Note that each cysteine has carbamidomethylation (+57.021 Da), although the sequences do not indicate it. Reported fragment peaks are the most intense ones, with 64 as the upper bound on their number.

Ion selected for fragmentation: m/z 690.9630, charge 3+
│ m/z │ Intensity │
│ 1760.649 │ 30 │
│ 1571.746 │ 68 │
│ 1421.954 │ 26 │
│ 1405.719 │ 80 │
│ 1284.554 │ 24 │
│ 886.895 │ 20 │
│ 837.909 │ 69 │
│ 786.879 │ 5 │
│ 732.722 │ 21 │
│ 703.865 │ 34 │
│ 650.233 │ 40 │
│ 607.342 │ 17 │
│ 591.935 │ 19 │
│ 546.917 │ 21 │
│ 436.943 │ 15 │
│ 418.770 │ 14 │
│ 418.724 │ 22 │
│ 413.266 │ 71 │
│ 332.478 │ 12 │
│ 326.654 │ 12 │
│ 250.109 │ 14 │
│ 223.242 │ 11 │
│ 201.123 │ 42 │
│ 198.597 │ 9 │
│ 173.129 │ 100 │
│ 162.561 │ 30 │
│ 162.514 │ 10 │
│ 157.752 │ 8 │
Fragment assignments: 607.342 (y5), 1405.719 (y12), 786.879 (y13++), 201.123 (b2), 886.895 (y15-H3PO4++), 173.129 (a2)
Potential peptides:
1. SLMS[+79.9663]S[+79.9663]PEDLTKDFEALK: leaning, 65%
2. SLMSS[+79.9663]PEDLT[+79.9663]KDFEALK: doubtful, 20%
3. SLMS[+79.9663]SPEDLT[+79.9663]KDFEALK: doubtful, 10%
The fragments leave the site open.
Observed mass: 2069.867 Da

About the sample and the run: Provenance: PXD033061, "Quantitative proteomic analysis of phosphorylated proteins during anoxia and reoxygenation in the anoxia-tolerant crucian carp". The sample material stems from Carassius carassius. Brain tissue lysed, acetone-precipitated, reduced, alkylated and trypsin-digested; phosphopeptides enriched on TiO2; nano-LC C18 50 cm, 180 min gradient; Q Exactive data-dependent top-10 HCD, label-free quantitation. Conditions of this sample: material: brain; extract: phosphopeptides (TiO2 enrichment). Enzyme: trypsin. Acquisition was done on Q Exactive.